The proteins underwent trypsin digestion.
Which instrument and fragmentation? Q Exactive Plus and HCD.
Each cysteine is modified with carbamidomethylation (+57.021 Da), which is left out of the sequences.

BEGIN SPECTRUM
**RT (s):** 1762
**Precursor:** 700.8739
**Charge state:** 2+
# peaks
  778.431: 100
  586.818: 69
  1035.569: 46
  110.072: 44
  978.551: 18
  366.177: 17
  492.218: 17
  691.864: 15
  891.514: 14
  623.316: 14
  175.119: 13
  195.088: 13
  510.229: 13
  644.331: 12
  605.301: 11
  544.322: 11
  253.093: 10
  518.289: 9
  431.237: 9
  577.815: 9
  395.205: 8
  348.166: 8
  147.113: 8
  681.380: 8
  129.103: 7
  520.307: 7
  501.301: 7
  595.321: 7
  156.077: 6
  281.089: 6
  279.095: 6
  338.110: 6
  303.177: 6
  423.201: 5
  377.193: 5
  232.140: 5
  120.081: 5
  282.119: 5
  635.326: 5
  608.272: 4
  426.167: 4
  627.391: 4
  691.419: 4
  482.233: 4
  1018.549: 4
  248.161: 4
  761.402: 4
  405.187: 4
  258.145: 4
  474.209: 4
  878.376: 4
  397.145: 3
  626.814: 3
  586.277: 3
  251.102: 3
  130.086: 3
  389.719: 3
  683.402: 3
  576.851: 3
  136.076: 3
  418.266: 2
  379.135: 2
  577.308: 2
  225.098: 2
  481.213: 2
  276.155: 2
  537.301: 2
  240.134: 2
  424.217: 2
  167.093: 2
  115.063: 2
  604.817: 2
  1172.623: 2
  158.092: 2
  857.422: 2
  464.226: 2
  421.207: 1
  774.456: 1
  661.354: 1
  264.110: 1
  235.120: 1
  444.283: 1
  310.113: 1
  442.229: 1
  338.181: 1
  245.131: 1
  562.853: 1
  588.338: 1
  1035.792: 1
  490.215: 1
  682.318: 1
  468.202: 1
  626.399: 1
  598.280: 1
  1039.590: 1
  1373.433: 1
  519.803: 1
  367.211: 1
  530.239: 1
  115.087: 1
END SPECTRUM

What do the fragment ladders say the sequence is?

Precursor m/z = 700.8739, charge = 2+, neutral mass = 1399.733 Da.

y ions, from the C-terminus, starting at water plus a proton (19.018):
y1 175.119: +156.101 = R
y2 303.177: +128.058 = Q
y3 431.237: +128.060 = Q
y4 544.322: +113.085 = L/I
y5 681.380: +137.058 = H
y6 778.431: +97.051 = P
y7 891.514: +113.083 = L/I
y8 978.551: +87.037 = S
y9 1035.569: +57.018 = G
y10 1172.623: +137.054 = H
Between the last y ion and the whole peptide (MH+): 228.12 = a gap, perhaps D + L/I, or E + V

Start at 1.007 (a proton) and follow the b series from the N-terminus:
b? 366.177: +365.170 = an unread stretch
b? 423.201: +57.024 = G
b? 510.229: +87.028 = S
b? 623.316: +113.087 = L/I
b? 857.422: +234.106 = a gap, perhaps A + Y, or F + S, or H + P

From these steps alone: <228.12>HGSLPHLQQR. Each L may be isoleucine.

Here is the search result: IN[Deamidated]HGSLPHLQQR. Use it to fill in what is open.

IN[Deamidated] accounts for the 228.12 gap (calc. 228.111).
Peptide mass: 1399.732 Da (calculated).

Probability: 99%
Matched peaks:
y(1): 175.119
y(2): 303.177
y(3): 431.237
y(4): 544.322
y(5): 681.380
y(6): 778.431
y(6)++: 389.719
y(7): 891.514
y(8): 978.551
y(9): 1035.569
y(9)++: 518.289
y(10): 1172.623
y(10)++: 586.818
y(11)++: 644.331
b(3): 366.177
b(4): 423.201
b(5): 510.229
b(6): 623.316
b(8): 857.422
y(1)-NH3: 158.092
y(6)-NH3: 761.402
y(9)-NH3: 1018.549
y(10)-H2O++: 577.815
y(11)-H2O++: 635.326
b(3)-H2O: 348.166
b(4)-H2O: 405.187
b(5)-H2O: 492.218
b(6)-H2O: 605.301
b(11)-H2O++: 604.817
a(3): 338.181
a(4): 395.205
a(5): 482.233
a(6): 595.321
parent-H2O++: 691.864
internal HG-CO: 167.093
internal HG: 195.088
internal N[Deamidated]H-CO: 225.098
internal PH: 235.120
internal GSL-H2O: 240.134
internal N[Deamidated]H: 253.093
internal GSL: 258.145
internal HGS-H2O: 264.110
internal HGS: 282.119
internal N[Deamidated]HG: 310.113
internal N[Deamidated]HGS: 397.145
immonium H: 110.072